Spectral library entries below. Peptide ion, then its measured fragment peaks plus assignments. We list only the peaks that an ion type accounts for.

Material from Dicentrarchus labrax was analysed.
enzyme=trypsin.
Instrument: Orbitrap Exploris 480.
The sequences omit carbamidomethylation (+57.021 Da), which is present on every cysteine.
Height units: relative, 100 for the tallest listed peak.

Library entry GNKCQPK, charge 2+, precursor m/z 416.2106
129.102 : 100 [y1-H2O];
147.113 : 16 [y1];
155.045 : 13 [b2-NH3];
172.072 : 14 [b2];
244.166 : 61 [y2];
283.140 : 13 [b3-NH3];
322.166 : 16 [y5-NH3++];
330.679 : 16 [y5++];
354.212 : 11 [y3-H2O];
355.200 : 11 [y3-NH3];
379.188 : 11 [y6-NH3++];
387.699 : 14 [y6++];
407.698 : 40 [precursor-NH3++];
532.256 : 50 [y4];
571.232 : 10 [b5-NH3];
588.255 : 7 [b5];
660.349 : 31 [y5]
Posterior probability: 99%

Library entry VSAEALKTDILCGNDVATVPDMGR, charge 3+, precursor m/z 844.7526
133.043 : 16 [imm C(cam)];
159.113 : 8 [a2];
169.097 : 7 [b2-H2O];
175.119 : 8 [y1];
187.108 : 11 [b2];
201.087 : 7 [internal-AE];
240.134 : 11 [b3-H2O];
287.100 : 7 [internal-GND];
288.133 : 8 [y5++];
332.102 : 7 [internal-CGN];
363.181 : 35 [y3];
447.129 : 28 [internal-CGND];
458.221 : 6 [b5];
558.235 : 9 [y5-NH3];
571.329 : 17 [b11++];
575.261 : 100 [y5];
674.329 : 24 [y6];
775.377 : 55 [y7];
794.392 : 10 [b15++];
846.414 : 100 [y8];
915.481 : 16 [b9];
945.483 : 23 [y9];
1028.563 : 25 [b10];
1060.508 : 13 [y10];
1141.648 : 28 [b11];
1231.577 : 13 [y12];
1301.678 : 7 [b12];
1391.600 : 7 [y13]
Posterior probability: 99%